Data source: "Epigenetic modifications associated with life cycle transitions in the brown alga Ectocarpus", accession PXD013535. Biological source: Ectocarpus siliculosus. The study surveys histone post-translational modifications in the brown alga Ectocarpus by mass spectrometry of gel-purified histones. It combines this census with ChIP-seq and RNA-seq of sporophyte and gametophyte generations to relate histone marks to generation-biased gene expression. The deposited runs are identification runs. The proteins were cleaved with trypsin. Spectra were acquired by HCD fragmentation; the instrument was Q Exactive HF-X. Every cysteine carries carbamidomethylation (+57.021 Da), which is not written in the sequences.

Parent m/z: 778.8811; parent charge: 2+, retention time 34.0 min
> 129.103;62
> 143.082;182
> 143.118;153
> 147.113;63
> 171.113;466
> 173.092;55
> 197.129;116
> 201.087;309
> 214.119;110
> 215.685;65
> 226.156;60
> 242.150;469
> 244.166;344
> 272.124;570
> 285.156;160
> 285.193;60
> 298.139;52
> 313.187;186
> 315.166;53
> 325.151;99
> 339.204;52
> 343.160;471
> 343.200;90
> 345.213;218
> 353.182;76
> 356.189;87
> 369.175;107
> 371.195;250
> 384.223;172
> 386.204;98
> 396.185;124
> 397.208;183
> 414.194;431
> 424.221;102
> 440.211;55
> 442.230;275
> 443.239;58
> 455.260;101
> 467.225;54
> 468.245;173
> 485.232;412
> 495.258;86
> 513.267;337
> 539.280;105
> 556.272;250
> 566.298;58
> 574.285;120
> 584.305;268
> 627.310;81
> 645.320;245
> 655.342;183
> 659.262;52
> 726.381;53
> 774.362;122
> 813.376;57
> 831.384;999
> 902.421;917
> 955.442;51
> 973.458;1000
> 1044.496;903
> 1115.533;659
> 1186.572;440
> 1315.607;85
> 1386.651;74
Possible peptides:
  VAAEAAAAAGEANDTPK [high]
Molecular formula: C64H105N19O26
Calculated monoisotopic mass: 1555.7478 Da
Precursor error: -0.1 ppm
Cleavages seen: 14 of 16
Protein match: EF2, translation elongation factor 2 (EF2, D7FZQ6)
Residues: 111-127
Species: Ectocarpus siliculosus
Order not shown by the fragments: V1-A2, N13-D14
Explained peaks: {"973.458": "y10", "831.384": "y8", "902.421": "y9", "1044.496": "y11", "1115.533": "y12", "272.124": "internal-AAE", "343.160": "internal-AAEA", "242.150": "b3", "171.113": "b2", "1186.572": "y13", "244.166": "y2", "513.267": "b6", "201.087": "internal-AE", "442.230": "b5", "584.305": "b7", "556.272": "y5-H2O", "371.195": "b4", "645.320": "y6", "345.213": "y3", "655.342": "b8", "143.082": "internal-AA", "285.156": "internal-AAAA", "143.118": "a2", "774.362": "y7", "574.285": "y5", "214.119": "internal-AAA", "424.221": "b5-H2O", "343.200": "a4", "495.258": "b6-H2O", "1315.607": "y14", "627.310": "y6-H2O", "353.182": "b4-H2O", "1386.651": "y15", "147.113": "y1", "129.103": "y1-H2O", "226.156": "y2-H2O", "566.298": "b7-H2O", "813.376": "y8-H2O", "173.092": "internal-AE-CO", "726.381": "b9", "955.442": "y10-H2O"}